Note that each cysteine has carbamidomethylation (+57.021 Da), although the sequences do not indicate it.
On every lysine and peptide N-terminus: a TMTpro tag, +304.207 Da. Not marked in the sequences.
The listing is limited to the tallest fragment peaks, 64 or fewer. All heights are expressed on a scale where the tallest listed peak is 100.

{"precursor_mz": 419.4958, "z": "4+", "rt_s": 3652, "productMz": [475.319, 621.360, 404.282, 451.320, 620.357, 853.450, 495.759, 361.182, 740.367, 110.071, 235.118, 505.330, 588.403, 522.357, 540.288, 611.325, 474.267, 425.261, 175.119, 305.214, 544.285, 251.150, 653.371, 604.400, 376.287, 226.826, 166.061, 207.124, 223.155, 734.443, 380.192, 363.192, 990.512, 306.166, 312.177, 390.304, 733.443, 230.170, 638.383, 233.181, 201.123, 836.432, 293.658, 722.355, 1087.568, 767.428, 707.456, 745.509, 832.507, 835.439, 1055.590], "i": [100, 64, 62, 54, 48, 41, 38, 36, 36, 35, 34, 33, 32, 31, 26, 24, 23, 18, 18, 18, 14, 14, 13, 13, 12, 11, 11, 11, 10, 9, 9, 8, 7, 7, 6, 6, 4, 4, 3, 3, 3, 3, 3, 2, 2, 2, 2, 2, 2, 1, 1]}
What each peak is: 110.071 = imm. H, 175.119 = y1, 207.124 = internal-PH-CO, 223.155 = internal-HL-CO, 235.118 = internal-PH, 251.150 = internal-HL, 305.214 = cleaved tag, 306.166 = y5++, 361.182 = y3, 363.192 = y9+++, 376.287 = a1, 380.192 = internal-HLE, 404.282 = b1, 474.267 = y4, 475.319 = b2, 495.759 = y8++, 544.285 = y9++, 588.403 = b3, 611.325 = y5, 722.355 = y6-H2O, 740.367 = y6, 835.439 = y7-H2O, 836.432 = y7-NH3, 853.450 = y7, 990.512 = y8, 1087.568 = y9
Peptide: VALPHLEHLGER
Posterior probability: 99%
Modified residues: only the fixed ones; Error: +0.2 ppm; Matched intensity: 62%; Cleavages seen: 10 of 11; Protein: Probable acyl-CoA dehydrogenase (Bd2924, Q6MJ59); Residues: 36-47; Organism: Bdellovibrio bacteriovorus; Precursor neutral mass: 1673.954 Da; Order not fixed by the main ion series: G10-E11

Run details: Derived from Bdellovibrio bacteriovorus HD100. Sample details: strain: HD100 and K-12 MG1655; material: cell pellet; genotype: wild type; medium: Ca/HEPES buffer. Peptides were produced with trypsin as the protease. Measured on Orbitrap Fusion Lumos.